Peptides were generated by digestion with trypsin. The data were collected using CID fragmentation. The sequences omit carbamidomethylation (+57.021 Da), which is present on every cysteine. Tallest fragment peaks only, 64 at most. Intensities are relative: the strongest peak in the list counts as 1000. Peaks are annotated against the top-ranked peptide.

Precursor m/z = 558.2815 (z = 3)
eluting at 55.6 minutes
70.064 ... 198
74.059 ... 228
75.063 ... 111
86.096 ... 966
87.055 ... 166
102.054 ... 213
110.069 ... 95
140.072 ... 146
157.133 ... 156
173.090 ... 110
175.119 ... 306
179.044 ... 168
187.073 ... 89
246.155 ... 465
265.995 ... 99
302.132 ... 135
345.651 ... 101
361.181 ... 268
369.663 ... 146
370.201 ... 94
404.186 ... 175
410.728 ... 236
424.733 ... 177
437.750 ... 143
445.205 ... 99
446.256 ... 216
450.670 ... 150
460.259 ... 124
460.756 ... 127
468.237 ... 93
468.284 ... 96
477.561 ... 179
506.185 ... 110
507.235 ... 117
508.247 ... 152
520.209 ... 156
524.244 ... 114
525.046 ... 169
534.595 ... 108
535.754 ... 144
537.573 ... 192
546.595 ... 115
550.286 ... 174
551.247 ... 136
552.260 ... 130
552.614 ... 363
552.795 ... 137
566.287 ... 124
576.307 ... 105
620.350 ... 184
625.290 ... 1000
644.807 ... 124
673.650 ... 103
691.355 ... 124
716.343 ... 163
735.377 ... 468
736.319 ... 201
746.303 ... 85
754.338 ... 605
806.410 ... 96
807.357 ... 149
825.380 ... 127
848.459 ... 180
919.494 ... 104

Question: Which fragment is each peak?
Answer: {"175.12": "y1 +R", "246.16": "y2 +A", "361.18": "y3 +D", "524.24": "y4 +Y", "625.29": "y5 +T", "754.34": "y6 +E", "825.38": "y7 +A", "508.25": "b5", "735.38": "b7 +LN", "848.46": "b8 +L", "424.73": "b8++", "919.49": "b9 +A", "460.26": "b9++", "736.32": "y6-H2O", "807.36": "y7-H2O", "404.19": "y7-H2O++", "566.29": "b11-H2O++", "157.13": "a2", "302.13": "int AET", "74.06": "immonium T", "86.10": "immonium L/I", "87.06": "immonium N", "102.05": "immonium E", "110.07": "immonium H"}

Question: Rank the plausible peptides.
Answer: AIDHALNLAETYDAR - 0.99

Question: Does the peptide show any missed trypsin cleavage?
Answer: No missed sites.